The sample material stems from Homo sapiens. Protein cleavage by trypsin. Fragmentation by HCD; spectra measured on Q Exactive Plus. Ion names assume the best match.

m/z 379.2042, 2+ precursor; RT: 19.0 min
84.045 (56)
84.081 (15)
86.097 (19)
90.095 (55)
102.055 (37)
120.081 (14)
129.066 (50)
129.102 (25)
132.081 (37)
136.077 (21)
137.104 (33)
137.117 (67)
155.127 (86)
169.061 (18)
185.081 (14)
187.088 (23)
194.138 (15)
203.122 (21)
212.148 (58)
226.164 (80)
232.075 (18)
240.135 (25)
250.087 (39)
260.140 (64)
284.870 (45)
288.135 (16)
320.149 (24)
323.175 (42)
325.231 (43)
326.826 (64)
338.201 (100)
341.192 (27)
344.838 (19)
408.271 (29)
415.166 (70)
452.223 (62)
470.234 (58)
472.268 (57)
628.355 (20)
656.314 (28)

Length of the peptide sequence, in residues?
The peptide has 7 residues.

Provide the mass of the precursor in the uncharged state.
The m/z less the proton mass (1.00728), all multiplied by 2, is 756.394 Da.

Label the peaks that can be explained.
155.127 y1, 226.164 y2, 325.231 y3, 472.268 y4, 628.355 y6, 137.117 y1-H2O, 408.271 y4-CH4SO, 169.061 b2-H2O, 415.166 b4-H2O, 102.055 a1, 84.045 imm. E-H2O

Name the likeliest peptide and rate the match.
- EGVM[Oxidation]VAK[Label:13C(6)15N(2)] | 99%

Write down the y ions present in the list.
y1, y2, y3, y4 and y6.

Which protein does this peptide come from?
Plectin (PLEC, Q15149), residues 22 to 28 (other genes whose proteins hold it: 2).

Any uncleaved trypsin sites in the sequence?
No site was missed.